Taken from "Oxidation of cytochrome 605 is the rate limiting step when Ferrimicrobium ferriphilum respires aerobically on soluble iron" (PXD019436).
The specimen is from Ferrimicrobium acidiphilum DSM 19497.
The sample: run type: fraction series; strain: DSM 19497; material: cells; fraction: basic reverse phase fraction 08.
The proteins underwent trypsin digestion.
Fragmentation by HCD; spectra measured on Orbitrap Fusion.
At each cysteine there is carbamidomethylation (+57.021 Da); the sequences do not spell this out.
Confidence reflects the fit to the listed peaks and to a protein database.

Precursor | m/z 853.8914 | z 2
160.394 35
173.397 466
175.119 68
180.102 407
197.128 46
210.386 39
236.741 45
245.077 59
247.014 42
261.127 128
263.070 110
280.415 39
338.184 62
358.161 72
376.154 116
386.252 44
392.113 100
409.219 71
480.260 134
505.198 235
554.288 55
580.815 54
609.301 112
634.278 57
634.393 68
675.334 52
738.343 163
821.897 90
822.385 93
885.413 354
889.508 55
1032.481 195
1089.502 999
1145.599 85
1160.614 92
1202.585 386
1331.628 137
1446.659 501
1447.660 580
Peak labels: 175.119 (y1), 197.128 (b2-64), 245.077 (int DE), 261.127 (b2), 263.070 (int M[+15.9949]D), 338.184 (y2), 358.161 (int DEL), 376.154 (b3), 392.113 (int M[+15.9949]DE), 409.219 (y3), 480.260 (y4), 505.198 (b4), 609.301 (y5), 738.343 (y6), 821.897 (p-64^2), 885.413 (y7), 1032.481 (y8), 1089.502 (y9), 1202.585 (y10), 1331.628 (y11), 1446.659 (y12), 1447.660 (y12 M+1)
ID: LM[+15.9949]DELGFFEEAAYR
Confidence in the match: 99%
Mods: oxidation on M2
Elemental formula: C77H111N17O25S
Theoretical neutral mass: 1705.7658 Da
Protein match: DUF885 domain-containing protein (FEAC_05090, A0A0D8FX93)
Position in protein: 417-430
Taxon: Ferrimicrobium acidiphilum
Order not fixed by the main ion series: L1-M2